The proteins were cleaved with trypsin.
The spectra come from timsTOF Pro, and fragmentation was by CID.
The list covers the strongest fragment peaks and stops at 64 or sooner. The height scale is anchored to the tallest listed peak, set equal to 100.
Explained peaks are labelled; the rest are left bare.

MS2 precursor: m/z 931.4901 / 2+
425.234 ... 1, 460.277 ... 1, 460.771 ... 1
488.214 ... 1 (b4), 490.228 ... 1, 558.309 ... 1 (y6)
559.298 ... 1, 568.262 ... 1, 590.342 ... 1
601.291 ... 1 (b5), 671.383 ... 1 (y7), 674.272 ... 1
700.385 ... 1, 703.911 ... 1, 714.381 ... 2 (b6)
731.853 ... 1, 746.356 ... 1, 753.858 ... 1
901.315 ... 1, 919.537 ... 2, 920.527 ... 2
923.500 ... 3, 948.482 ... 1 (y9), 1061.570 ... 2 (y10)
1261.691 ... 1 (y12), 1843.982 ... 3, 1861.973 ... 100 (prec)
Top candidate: M(ox)PDKIISLYNIGPAASR
Estimated confidence: high, 85%
Competing matches: anything else - very low, 15%
Precursor mass error: -6.0 ppm
Residues the ladder does not order: M1-K4, Y9-N10, G12-R17